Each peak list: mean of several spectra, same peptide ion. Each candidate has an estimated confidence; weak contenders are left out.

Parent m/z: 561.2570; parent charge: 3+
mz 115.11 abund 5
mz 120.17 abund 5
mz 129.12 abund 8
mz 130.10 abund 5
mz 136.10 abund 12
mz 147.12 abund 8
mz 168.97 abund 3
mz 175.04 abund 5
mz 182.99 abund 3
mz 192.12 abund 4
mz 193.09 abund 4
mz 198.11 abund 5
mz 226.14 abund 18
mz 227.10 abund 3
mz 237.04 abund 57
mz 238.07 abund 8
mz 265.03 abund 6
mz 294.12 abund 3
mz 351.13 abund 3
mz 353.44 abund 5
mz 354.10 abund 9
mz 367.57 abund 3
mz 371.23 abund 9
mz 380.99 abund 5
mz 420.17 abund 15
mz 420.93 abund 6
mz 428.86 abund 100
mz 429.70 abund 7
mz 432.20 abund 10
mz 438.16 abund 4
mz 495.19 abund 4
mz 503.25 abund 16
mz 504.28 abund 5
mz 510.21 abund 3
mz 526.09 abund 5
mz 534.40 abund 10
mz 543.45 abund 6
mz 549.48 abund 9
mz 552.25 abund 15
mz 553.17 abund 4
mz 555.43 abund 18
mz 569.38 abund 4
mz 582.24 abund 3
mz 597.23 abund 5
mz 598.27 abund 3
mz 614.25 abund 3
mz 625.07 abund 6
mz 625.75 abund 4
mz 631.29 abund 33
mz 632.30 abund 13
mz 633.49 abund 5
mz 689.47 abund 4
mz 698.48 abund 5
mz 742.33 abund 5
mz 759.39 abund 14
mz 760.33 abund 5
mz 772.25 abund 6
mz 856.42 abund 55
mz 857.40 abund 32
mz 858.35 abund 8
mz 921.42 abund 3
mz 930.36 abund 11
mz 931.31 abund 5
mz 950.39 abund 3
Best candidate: QGTEQAHGTGYGGSGFK, near certain, 99%
PTMs: none | Bonds covered: 9 of 16
Fragment annotation:
imm. F	120.17
y1-H2O+	129.12
imm. Y	136.10
y1+	147.12
y2+	294.12
y3+	351.13
y4-H2O+	420.17
y4+	438.16
y5+	495.19
y11++	534.40
y6+	552.25
y6+ isotope	553.17
prec-H2O+++	555.43
b6-H2O+	597.23
b16-H2O++	759.39
y8+	772.25
y10+	930.36
y10+ isotope	931.31

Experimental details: This one is from Zea mays. How were the ions fragmented? By HCD. Fragment tolerance: 0.5 m/z.